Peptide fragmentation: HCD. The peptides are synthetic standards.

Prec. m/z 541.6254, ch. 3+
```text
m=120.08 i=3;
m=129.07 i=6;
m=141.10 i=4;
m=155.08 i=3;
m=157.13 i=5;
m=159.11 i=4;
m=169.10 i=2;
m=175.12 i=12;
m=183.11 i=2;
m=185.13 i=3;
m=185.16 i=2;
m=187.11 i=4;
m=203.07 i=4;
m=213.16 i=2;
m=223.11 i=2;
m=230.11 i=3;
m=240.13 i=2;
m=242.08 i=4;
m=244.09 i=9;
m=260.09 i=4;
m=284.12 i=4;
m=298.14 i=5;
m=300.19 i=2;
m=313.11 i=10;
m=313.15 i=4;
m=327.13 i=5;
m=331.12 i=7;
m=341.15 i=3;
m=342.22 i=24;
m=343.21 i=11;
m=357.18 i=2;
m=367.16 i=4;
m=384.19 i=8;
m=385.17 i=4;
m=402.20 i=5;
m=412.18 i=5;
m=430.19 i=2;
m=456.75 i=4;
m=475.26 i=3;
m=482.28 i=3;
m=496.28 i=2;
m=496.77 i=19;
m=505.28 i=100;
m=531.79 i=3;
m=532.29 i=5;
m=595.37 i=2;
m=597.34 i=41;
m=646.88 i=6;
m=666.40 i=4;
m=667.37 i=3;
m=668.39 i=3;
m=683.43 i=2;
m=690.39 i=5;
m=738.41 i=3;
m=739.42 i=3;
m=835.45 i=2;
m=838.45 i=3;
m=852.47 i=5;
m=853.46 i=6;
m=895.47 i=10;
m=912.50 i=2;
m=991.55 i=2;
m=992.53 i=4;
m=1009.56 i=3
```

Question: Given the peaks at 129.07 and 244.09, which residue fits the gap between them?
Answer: With a residue mass of 115.03, aspartate (D) matches the gap of 115.02.

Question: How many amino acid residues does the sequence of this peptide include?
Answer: Residue count: 17.

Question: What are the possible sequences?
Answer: AGDSVLAPGGDALRPAR
Conf.: confident, 99%

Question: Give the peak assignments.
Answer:
| m/z | ion |
|---|---|
| 129.07 | b2 |
| 141.10 | int. AP-CO |
| 155.08 | int. PG |
| 157.13 | int. LA-CO |
| 159.11 | int. SV-CO |
| 169.10 | int. AP |
| 175.12 | y1 |
| 185.13 | int. LA |
| 185.16 | int. VL-CO |
| 187.11 | int. SV |
| 203.07 | int. DS |
| 213.16 | int. VL |
| 242.08 | int. GDS-H2O |
| 244.09 | b3 |
| 260.09 | int. GDS |
| 300.19 | int. SVL |
| 313.11 | b4-H2O |
| 327.13 | int. PGGD |
| 331.12 | b4 |
| 342.22 | y6++ |
| 343.21 | y3 |
| 357.18 | int. GDAL |
| 402.20 | a5 |
| 412.18 | b5-H2O |
| 430.19 | b5 |
| 456.75 | y9++ |
| 482.28 | y4-NH3 |
| 496.28 | y10-H2O++ |
| 496.77 | y10-NH3++ |
| 505.28 | y10++ |
| 531.79 | y11-H2O++ |
| 532.29 | y11-NH3++ |
| 595.37 | y5-NH3 |
| 597.34 | y12++ |
| 646.88 | y13++ |
| 666.40 | y6-NH3 |
| 683.43 | y6 |
| 690.39 | y14++ |
| 838.45 | y8-NH3 |
| 895.47 | y9-NH3 |
| 912.50 | y9 |
| 992.53 | y10-NH3 |
| 1009.56 | y10 |